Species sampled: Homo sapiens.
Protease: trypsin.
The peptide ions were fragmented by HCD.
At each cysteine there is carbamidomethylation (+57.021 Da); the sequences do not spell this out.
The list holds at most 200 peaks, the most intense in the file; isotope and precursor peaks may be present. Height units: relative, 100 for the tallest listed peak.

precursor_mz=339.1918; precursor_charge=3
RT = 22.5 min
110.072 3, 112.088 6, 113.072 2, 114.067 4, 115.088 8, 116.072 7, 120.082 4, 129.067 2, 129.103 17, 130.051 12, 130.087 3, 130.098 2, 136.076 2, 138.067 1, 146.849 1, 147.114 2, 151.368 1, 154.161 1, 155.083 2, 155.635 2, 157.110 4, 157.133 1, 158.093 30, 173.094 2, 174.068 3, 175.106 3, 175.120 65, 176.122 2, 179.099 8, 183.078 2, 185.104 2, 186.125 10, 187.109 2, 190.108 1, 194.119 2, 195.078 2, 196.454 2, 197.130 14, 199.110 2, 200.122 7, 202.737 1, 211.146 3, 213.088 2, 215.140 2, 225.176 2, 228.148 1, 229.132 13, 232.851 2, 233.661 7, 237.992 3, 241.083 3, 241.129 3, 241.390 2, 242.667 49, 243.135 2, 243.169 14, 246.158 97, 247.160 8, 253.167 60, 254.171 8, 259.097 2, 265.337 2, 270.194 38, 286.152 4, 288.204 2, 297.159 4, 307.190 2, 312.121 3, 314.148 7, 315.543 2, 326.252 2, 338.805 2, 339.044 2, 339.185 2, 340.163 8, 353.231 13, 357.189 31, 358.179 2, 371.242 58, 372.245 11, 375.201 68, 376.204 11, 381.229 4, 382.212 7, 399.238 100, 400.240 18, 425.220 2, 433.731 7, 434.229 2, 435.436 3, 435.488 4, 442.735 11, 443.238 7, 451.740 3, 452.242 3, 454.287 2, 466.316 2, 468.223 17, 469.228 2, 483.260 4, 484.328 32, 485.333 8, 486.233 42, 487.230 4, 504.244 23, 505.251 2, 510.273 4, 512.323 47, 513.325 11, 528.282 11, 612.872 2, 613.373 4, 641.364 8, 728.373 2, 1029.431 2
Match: LRELEEAR (high)
Chemical formula: C42H74N14O15
Monoisotopic mass: 1014.5458 Da
Error: +7.6 ppm
Cleavages seen: 7 of 7
Observed mass: 1014.554 Da
Fragment assignments: 175.120 (y1+); 246.158 (y2+); 375.201 (y3+); 504.244 (y4+); 451.740 (y7++); 270.194 (b2+); 399.238 (b3+); 200.122 (b3++); 512.323 (b4+); 641.364 (b5+); 157.110 (y1-H2O+); 158.093 (y1-NH3+); 228.148 (y2-H2O+); 229.132 (y2-NH3+); 357.189 (y3-H2O+); 179.099 (y3-H2O++); 486.233 (y4-H2O+); 442.735 (y7-H2O++); 253.167 (b2-NH3+); 381.229 (b3-H2O+); 382.212 (b3-NH3+); 371.242 (a3+); 484.328 (a4+); 613.373 (a5+); 215.140 (int(EL-CO)); 243.135 (int(EL)); 286.152 (int(RE)); 528.282 (int(RELE)); 112.088 (imm R-NH3); 176.122 (y1+ isotope); 247.160 (y2+ isotope); 254.171 (b2-NH3+ isotope); 372.245 (a3+ isotope); 376.204 (y3+ isotope); 400.240 (b3+ isotope); 443.238 (y7-H2O++ isotope); 452.242 (y7++ isotope); 485.333 (a4+ isotope); 505.251 (y4+ isotope); 513.325 (b4+ isotope)